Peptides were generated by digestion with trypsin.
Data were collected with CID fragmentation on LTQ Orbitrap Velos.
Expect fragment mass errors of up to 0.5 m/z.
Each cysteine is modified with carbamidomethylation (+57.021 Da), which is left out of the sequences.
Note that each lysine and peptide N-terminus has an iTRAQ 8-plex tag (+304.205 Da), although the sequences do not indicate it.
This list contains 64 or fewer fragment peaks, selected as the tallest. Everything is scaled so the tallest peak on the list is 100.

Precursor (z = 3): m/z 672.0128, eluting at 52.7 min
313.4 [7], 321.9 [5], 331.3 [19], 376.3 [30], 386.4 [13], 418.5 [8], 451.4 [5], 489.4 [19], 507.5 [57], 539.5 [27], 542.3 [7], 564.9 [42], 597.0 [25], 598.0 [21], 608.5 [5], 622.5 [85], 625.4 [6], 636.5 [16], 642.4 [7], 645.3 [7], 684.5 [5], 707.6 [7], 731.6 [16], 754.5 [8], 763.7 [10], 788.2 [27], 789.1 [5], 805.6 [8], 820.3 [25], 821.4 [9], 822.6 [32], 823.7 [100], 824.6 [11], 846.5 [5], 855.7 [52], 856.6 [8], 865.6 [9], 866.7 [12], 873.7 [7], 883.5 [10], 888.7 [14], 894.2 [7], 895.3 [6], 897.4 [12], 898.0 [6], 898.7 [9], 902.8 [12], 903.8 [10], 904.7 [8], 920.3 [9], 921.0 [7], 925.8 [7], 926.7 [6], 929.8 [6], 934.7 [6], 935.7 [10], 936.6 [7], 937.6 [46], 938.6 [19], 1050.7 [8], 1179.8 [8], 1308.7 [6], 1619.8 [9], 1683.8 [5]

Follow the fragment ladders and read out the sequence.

Precursor (3+) at m/z 672.0128: neutral mass 2013.017 Da.

Starting from a proton (1.007), the b series reads from the N-terminus:
b1 376.3: +375.3 = A with the terminal +304.21
b2 489.4: +113.1 = L/I
b3 636.5: +147.1 = F
b4 707.6: +71.1 = A
b5 822.6: +115.0 = D
b6 937.6: +115.0 = D
b7 1050.7: +113.1 = L/I
b8 1179.8: +129.1 = E
b9 1308.7: +128.9 = E
b? 1683.8: +375.1 = an unassigned stretch
MH+ minus water minus the last b ion: 312.2 = a gap consistent with R + R

The steps fix ALFADDLEE(375.1 Da)(312.2 Da), where a mass stands for residues that they leave open. Mass does not tell L from I, so L stands for either.

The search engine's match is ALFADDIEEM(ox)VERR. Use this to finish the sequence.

Gap 375.1 -> M(ox)VE (375.146)
Gap 312.2 -> RR (312.202)
Whole peptide: calculated 2013.014 Da, measured 2013.017.

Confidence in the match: near certain
Ions assigned:
y2: 331.3
y6²⁺: 418.5
y8²⁺: 539.5
y9²⁺: 597.0
y12²⁺: 763.7
y13²⁺: 820.3
b1: 376.3
b2: 489.4
b3: 636.5
b4: 707.6
b5: 822.6
b6: 937.6
b7: 1050.7
b8: 1179.8
b9: 1308.7
b12: 1683.8
b13²⁺: 920.3
y4-NH3: 542.3
y12-H2O²⁺: 754.5
a3: 608.5
b6 M+1: 938.6